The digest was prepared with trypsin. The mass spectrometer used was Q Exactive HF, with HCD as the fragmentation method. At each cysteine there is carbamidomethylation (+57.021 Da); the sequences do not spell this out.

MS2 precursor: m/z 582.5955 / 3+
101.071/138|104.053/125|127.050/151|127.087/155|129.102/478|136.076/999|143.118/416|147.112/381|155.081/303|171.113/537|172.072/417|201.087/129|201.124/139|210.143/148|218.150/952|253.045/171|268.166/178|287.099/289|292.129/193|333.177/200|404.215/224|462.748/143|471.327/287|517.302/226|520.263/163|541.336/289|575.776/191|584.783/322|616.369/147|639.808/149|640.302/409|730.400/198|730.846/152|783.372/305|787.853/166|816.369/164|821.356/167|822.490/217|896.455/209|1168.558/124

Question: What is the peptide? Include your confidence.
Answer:
* NGDYQEDGHNVLADAK [very high]

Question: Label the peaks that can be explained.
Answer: {"136.076": "imm. Y", "218.150": "y2", "129.102": "y1-H2O", "172.072": "b2", "640.302": "y12-NH3^2", "147.112": "y1", "584.783": "y11^2", "287.099": "b3", "517.302": "y5", "404.215": "y4", "333.177": "y3", "292.129": "YQ internal", "575.776": "y11-H2O^2", "787.853": "y14^2", "816.369": "y15^2", "520.263": "y10^2", "639.808": "y12-H2O^2", "616.369": "y6", "462.748": "y9^2", "201.124": "y2-NH3", "101.071": "imm. Q", "1168.558": "y11"}

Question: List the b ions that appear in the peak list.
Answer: b2 and b3.

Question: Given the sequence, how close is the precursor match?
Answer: Computed m/z 582.5957, giving -0.3 ppm error.

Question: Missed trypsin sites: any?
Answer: It has none.

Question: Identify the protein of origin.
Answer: Manganese transport regulator (BSQ49_01355, A0A3Q8CWY6, Liquorilactobacillus hordei), residues 133 to 148.